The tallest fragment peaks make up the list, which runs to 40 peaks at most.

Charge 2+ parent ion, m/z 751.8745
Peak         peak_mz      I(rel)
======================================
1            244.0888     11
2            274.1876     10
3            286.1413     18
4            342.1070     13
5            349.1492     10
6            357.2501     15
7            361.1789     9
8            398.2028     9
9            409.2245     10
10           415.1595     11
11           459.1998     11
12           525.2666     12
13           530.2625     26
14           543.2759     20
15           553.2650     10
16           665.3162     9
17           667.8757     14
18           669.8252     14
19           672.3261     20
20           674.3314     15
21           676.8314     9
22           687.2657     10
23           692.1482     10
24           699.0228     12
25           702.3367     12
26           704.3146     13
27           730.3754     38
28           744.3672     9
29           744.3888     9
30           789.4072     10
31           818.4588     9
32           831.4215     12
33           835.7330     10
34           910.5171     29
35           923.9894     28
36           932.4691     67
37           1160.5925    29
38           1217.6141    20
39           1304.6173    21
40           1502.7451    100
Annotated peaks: 530.26 [y4] | 730.38 [y6 +TV] | 831.42 [y7 +T] | 932.47 [y8 +T] | 1160.59 [y10 +N(+0.98)L] | 1217.61 [y11 +G] | 702.34 [y13^2 +GE] | 286.14 [b3 +VGE] | 672.33 [b7] | 665.32 [y12-NH3^2] | 553.27 [b6-H2O] | 1502.75 [parent]
Ranking:
  VGEGN(+0.98)LTTTVGYYK (98%)
PTMs: deamidation on N5; Molecular formula: C67H103N15O24; Error: +2.9 ppm; Intensity explained: 50%; Cleavages seen: 7 of 13; Protein: TonB-dependent receptor (CCNA_03248, A0A0H3CB68); Protein positions: 431-444; Measured neutral mass: 1501.734 Da; Residues whose order the peaks leave open: G2-E3, N5-L6, T9-V10, G11-K14

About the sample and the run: The sample originates from Caulobacter vibrioides NA1000. Sample details: strain: NA1000; material: whole cells. Peptides were produced with trypsin as the protease. Acquisition was done on timsTOF Pro.